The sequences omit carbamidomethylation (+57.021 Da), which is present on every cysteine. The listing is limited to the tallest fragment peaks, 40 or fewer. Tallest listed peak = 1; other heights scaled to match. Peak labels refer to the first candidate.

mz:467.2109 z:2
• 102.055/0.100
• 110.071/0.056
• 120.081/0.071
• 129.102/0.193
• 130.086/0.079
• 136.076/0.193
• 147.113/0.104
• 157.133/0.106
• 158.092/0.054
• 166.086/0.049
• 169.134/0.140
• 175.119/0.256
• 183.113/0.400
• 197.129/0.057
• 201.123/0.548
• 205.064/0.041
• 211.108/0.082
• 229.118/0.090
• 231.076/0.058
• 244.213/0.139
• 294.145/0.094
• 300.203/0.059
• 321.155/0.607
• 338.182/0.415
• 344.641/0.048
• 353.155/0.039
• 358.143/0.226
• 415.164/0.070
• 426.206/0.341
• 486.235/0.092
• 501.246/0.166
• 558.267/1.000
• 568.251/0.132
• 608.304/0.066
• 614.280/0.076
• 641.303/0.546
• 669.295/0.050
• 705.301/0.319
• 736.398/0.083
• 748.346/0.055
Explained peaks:
mz,ion
102.055,a1
136.076,Imm-Y
158.092,y1-NH3
175.119,y1
201.123,a2
205.064,int. M[Oxidation]G
211.108,b2-H2O
229.118,b2
321.155,y2-NH3
338.182,y2
344.641,y5-NH3++
353.155,y5++
358.143,b3-H2O
415.164,b4-H2O
501.246,y3
558.267,y4
641.303,y5-CH4SO
705.301,y5
Candidate sequences: {"EVM[Oxidation]GYYR": "99%"}
PTMs: oxidation on M3 | Formula: C41H60N10O13S | Theoretical neutral mass: 932.4062 Da | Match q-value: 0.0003 | Taxon: Entamoeba histolytica

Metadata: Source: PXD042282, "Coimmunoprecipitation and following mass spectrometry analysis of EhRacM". Species sampled: Entamoeba histolytica HM-1:IMSS. Sample conditions: strain: HM-1:IMSS; material: trophozoites; genotype: HA-EhRacM overexpression; treatment: DSP crosslinking; medium: BIS medium; extract: anti-HA co-immunoprecipitation eluate. Digestion: trypsin. Mass spectrometer: Orbitrap Fusion Lumos.